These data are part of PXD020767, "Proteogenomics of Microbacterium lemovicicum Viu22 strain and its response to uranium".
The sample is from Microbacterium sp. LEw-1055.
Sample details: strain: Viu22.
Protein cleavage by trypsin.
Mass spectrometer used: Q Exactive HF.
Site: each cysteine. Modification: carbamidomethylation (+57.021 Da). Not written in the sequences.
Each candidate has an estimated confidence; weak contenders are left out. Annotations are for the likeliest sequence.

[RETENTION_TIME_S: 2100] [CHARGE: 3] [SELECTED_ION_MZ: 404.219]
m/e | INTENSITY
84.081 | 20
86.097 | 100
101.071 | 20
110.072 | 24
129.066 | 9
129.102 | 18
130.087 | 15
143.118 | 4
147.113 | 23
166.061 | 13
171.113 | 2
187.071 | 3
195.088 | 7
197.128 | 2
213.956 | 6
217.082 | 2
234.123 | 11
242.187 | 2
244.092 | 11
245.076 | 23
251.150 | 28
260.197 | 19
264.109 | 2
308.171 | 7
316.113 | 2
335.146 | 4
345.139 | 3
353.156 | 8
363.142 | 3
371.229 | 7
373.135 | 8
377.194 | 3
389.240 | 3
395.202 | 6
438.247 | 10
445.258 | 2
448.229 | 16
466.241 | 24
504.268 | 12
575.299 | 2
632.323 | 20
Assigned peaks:
- imm K-NH3, 84.081
- imm L/I, 86.097
- GA-CO internal, 101.071
- imm H, 110.072
- GA internal, 129.066
- y1-H2O+, 129.102
- y1-NH3+, 130.087
- LG-CO internal, 143.118
- y1+, 147.113
- LG internal, 171.113
- AD internal, 187.071
- HG internal, 195.088
- DE-CO internal, 217.082
- y2-H2O+, 242.187
- GAD internal, 244.092
- DE internal, 245.076
- b2+, 251.150
- y2+, 260.197
- b3+, 308.171
- ADE internal, 316.113
- HGSA internal, 353.156
- y3-H2O+, 371.229
- GADE internal, 373.135
- b4-H2O+, 377.194
- y3+, 389.240
- b4+, 395.202
- a5+, 438.247
- b5-H2O+, 448.229
- b5+, 466.241
- y4+, 504.268
- y5+, 575.299
- y6+, 632.323
Hits:
1) IHGSALGADELK: 99%
Intensity explained: 91%
Precursor neutral mass: 1209.635 Da
Order not fixed by the main ion series: I1-H2